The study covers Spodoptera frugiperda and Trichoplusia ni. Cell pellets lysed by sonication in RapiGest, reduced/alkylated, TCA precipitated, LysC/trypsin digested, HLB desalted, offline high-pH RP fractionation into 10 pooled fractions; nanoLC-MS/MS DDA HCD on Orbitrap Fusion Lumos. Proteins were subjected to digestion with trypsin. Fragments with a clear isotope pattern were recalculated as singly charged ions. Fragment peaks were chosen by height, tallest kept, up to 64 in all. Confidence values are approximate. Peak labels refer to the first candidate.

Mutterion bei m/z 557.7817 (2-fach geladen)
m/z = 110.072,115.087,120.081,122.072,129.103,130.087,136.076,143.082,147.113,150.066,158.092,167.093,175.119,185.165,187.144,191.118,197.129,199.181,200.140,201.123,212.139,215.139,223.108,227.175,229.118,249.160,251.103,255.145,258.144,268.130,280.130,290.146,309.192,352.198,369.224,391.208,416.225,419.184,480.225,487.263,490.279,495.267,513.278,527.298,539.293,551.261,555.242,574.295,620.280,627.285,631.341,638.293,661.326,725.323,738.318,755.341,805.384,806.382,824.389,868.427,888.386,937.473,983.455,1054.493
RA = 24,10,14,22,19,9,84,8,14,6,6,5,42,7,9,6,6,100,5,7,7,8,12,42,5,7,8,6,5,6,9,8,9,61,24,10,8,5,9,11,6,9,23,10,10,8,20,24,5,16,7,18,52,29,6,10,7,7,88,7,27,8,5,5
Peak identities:
a2 199.181
y8-64 824.389
Imm-Y 136.076
y7-64 661.326
y1 175.119
b2 227.175
y7 725.323
y8 888.386
y6-64 574.295
y6 638.293
y5-64 487.263
y4 480.225
y5 551.261
y9-64 937.473
y4-64 416.225
y1-17 158.092
y9-18 983.455
y6-18 620.280
Interpretation: LLYSSASAM[+15.9949]R [0.99]
Mods: oxidation on M9 | Formula: C47H79N13O16S | Calculated monoisotopic mass: 1113.5488 Da | Precursor mass error: +0.0 ppm | Bonds covered: 6 of 9 | Precursor neutral mass: 1113.549 Da | Order not fixed by the main ion series: S7-M9